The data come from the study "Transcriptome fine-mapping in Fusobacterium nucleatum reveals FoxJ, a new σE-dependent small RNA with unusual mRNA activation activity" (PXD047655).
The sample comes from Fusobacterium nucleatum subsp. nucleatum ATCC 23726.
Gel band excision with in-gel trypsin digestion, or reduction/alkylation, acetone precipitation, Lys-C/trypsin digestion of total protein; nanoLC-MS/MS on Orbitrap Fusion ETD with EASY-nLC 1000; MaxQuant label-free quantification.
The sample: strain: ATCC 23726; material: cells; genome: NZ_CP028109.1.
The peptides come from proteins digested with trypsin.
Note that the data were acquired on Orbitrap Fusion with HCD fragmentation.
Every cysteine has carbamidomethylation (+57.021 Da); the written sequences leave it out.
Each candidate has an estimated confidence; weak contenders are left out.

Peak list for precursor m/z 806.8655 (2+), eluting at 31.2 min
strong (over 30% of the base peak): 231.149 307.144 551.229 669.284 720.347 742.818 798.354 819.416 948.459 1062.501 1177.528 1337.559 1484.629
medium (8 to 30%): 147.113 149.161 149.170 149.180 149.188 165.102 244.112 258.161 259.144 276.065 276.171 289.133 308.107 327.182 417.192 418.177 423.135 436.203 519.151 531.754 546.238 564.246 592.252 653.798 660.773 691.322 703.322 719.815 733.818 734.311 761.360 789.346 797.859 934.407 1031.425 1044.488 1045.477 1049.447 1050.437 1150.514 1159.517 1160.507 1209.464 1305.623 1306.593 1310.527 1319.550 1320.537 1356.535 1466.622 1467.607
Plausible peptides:
#1 KFCDNEVREQCK, probability 99%
Formula: C65H105N21O23S2 | Precursor mass error: +1.9 ppm | Intensity explained: 78% | Bond coverage: 10 of 11 | Protein: Acyl-CoA dehydrogenase, C-terminal domain protein (acdA, D5REL3) | Organism: Fusobacterium nucleatum | Observed mass: 1611.716 Da | Stretches of unproven order: E9-Q10
What each peak is: y1 = 147.113, y2 = 307.144, y4 = 564.246, y5 = 720.347, y6 = 819.416, y7 = 948.459, y8 = 1062.501, y8++ = 531.754, y9 = 1177.528, y10 = 1337.559, y10++ = 669.284, y11 = 1484.629, y11++ = 742.818, b2 = 276.171, b3 = 436.203, b4 = 551.229, b10 = 1306.593, b10++ = 653.798, b11 = 1466.622, b11++ = 733.818, y2-H2O = 289.133, y3-H2O = 417.192, y3-NH3 = 418.177, y4-H2O = 546.238, y5-NH3 = 703.322, y8-H2O = 1044.488, y8-NH3 = 1045.477, y9-H2O = 1159.517, y10-H2O = 1319.550, y10-NH3 = 1320.537, y10-NH3++ = 660.773, y11-NH3 = 1467.607, y11-NH3++ = 734.311, b2-H2O = 258.161, b2-NH3 = 259.144, b9-H2O = 1160.507, precursor-H2O++ = 797.859, precursor-NH3++ = 798.354, CD internal = 276.065, FC internal = 308.107, FCD internal = 423.135, CDNE internal = 519.151